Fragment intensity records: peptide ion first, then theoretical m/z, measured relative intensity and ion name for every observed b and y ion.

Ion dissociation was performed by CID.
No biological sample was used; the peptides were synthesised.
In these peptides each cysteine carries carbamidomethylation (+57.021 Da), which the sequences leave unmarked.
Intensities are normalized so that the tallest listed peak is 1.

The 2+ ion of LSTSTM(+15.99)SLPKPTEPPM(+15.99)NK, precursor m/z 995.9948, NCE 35
302.171 : 0.01 = b3;
389.203 : 0.01 = b4;
408.191 : 0.02 = y3;
490.251 : 0.01 = b5;
505.244 : 0.05 = y4;
529.271 : 0.01 = y9^2;
531.779 : 0.01 = b10^2;
577.797 : 0.01 = y10^2;
580.305 : 0.01 = b11^2;
602.297 : 1.00 = y5;
634.339 : 0.01 = y11^2;
637.286 : 0.03 = b6;
677.855 : 0.01 = y12^2;
695.350 : 0.01 = b13^2;
724.318 : 0.01 = b7;
731.339 : 0.02 = y6;
743.877 : 0.01 = b14^2;
751.373 : 0.08 = y13^2;
792.403 : 0.03 = b15^2;
832.387 : 0.03 = y7;
837.402 : 0.11 = b8;
845.413 : 0.02 = y15^2;
895.937 : 0.10 = y16^2;
922.942 : 0.07 = b17^2;
929.440 : 0.61 = y8;
934.455 : 0.03 = b9;
939.453 : 0.07 = y17^2;
1057.535 : 0.04 = y9;
1062.550 : 0.04 = b10;
1154.587 : 0.77 = y10;
1159.603 : 0.01 = b11;
1260.650 : 0.04 = b12;
1267.672 : 0.25 = y11;
1354.703 : 0.07 = y12;
1389.693 : 0.81 = b13;
1486.746 : 0.02 = b14;
1501.739 : 0.02 = y13;
1583.799 : 0.01 = b15;
1602.787 : 0.02 = y14;
1689.819 : 0.01 = y15;
1730.834 : 0.01 = b16;
1790.866 : 0.01 = y16

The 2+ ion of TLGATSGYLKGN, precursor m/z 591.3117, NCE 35
190.082 : 0.06 = y2;
215.139 : 0.28 = b2;
272.160 : 0.14 = b3;
318.177 : 0.25 = y3;
326.177 : 0.02 = y6^2;
343.198 : 0.19 = b4;
420.217 : 0.04 = y8^2;
431.261 : 0.26 = y4;
444.245 : 0.16 = b5;
484.246 : 0.21 = y10^2;
496.774 : 0.05 = b10^2;
525.285 : 0.33 = b11^2;
531.277 : 0.10 = b6;
540.788 : 0.09 = y11^2;
594.325 : 0.01 = y5;
651.346 : 0.47 = y6;
738.378 : 0.53 = y7;
751.362 : 0.10 = b8;
839.426 : 0.57 = y8;
864.446 : 0.18 = b9;
910.463 : 0.06 = y9;
967.484 : 1.00 = y10;
992.541 : 0.27 = b10;
1049.563 : 0.16 = b11;
1080.568 : 0.01 = y11

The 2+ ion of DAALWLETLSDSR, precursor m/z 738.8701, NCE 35
258.108 : 0.21 = b3;
262.151 : 0.32 = y2;
371.193 : 0.24 = b4;
377.178 : 0.38 = y3;
464.210 : 1.00 = y4;
553.777 : 0.02 = y9^2;
557.272 : 0.45 = b5;
577.294 : 0.25 = y5;
610.320 : 0.18 = y10^2;
645.838 : 0.14 = y11^2;
670.356 : 0.48 = b6;
678.342 : 0.48 = y6;
681.357 : 0.02 = y12^2;
799.398 : 0.33 = b7;
807.384 : 0.74 = y7;
900.446 : 0.24 = b8;
920.468 : 0.91 = y8;
1013.530 : 0.51 = b9;
1100.562 : 0.45 = b10;
1106.548 : 0.90 = y9;
1215.589 : 0.08 = b11;
1219.632 : 0.12 = y10;
1290.669 : 0.02 = y11;
1302.621 : 0.04 = b12

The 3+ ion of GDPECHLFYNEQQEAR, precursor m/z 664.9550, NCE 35
246.156 : 0.13 = y2;
252.132 : 0.01 = y4^2;
270.108 : 0.01 = b3;
316.162 : 0.03 = y5^2;
375.199 : 0.13 = y3;
380.683 : 0.03 = y6^2;
399.151 : 0.02 = b4;
405.166 : 0.01 = b7^2;
437.704 : 0.10 = y7^2;
478.700 : 0.28 = b8^2;
503.257 : 0.37 = y4;
519.236 : 0.19 = y8^2;
559.182 : 0.02 = b5;
560.232 : 0.33 = b9^2;
592.770 : 0.11 = y9^2;
617.253 : 0.21 = b10^2;
631.316 : 0.45 = y5;
649.312 : 0.04 = y10^2;
681.775 : 0.34 = b11^2;
696.241 : 0.03 = b6;
717.842 : 0.04 = y11^2;
745.804 : 0.28 = b12^2;
760.358 : 0.22 = y6;
797.857 : 0.09 = y12^2;
809.833 : 0.13 = b13^2;
862.378 : 0.06 = y13^2;
874.354 : 0.43 = b14^2;
874.401 : 0.43 = y7;
909.873 : 0.14 = b15^2;
910.905 : 1.00 = y14^2;
956.393 : 0.17 = b8;
968.418 : 0.01 = y15^2;
1037.465 : 0.16 = y8;
1119.456 : 0.10 = b9;
1184.533 : 0.01 = y9;
1233.499 : 0.03 = b10;
1297.617 : 0.01 = y10;
1362.542 : 0.02 = b11;
1490.600 : 0.01 = b12

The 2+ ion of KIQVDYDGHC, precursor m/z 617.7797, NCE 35
179.048 : 0.10 = y1;
242.186 : 0.18 = b2;
316.107 : 0.16 = y2;
326.113 : 0.04 = y5^2;
370.245 : 0.12 = b3;
373.129 : 0.61 = y3;
374.205 : 0.10 = b6^2;
383.627 : 0.01 = y6^2;
433.161 : 0.01 = y7^2;
460.230 : 0.01 = b8^2;
469.313 : 0.24 = b4;
488.156 : 0.60 = y4;
497.190 : 0.07 = y8^2;
528.759 : 0.85 = b9^2;
553.732 : 0.13 = y9^2;
584.340 : 0.80 = b5;
651.219 : 0.99 = y5;
747.404 : 0.21 = b6;
766.246 : 0.86 = y6;
862.430 : 1.00 = b7;
865.315 : 0.85 = y7;
919.452 : 0.46 = b8;
993.373 : 0.62 = y8;
1056.511 : 0.53 = b9;
1106.457 : 0.74 = y9

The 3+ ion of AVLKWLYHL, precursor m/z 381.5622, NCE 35
132.102 : 0.01 = y1;
135.084 : 0.01 = y2^2;
171.113 : 0.08 = b2;
206.650 : 0.01 = b4^2;
216.616 : 0.01 = y3^2;
269.161 : 0.01 = y2;
273.158 : 0.01 = y4^2;
284.197 : 0.01 = b3;
299.689 : 0.01 = b5^2;
356.231 : 0.01 = b6^2;
366.197 : 0.01 = y5^2;
412.292 : 0.01 = b4;
430.245 : 0.02 = y6^2;
432.224 : 0.02 = y3;
486.787 : 1.00 = y7^2;
506.292 : 0.01 = b8^2;
536.321 : 0.02 = y8^2;
545.308 : 0.01 = y4;
598.371 : 0.01 = b5;
711.455 : 0.01 = b6;
731.388 : 0.01 = y5;
859.482 : 0.01 = y6;
874.519 : 0.01 = b7

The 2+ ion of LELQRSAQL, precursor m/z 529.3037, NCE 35
243.134 : 0.32 = b2;
260.160 : 0.09 = y2;
331.198 : 0.02 = y3;
356.218 : 0.06 = b3;
364.208 : 0.01 = b6^2;
399.727 : 0.09 = b7^2;
408.240 : 0.28 = y7^2;
418.230 : 0.07 = y4;
463.756 : 1.00 = b8^2;
472.762 : 0.06 = y8^2;
484.277 : 0.05 = b4;
574.331 : 0.12 = y5;
640.378 : 0.11 = b5;
702.389 : 0.14 = y6;
727.410 : 0.05 = b6;
798.447 : 0.30 = b7;
815.473 : 0.38 = y7;
926.505 : 0.06 = b8;
944.516 : 0.02 = y8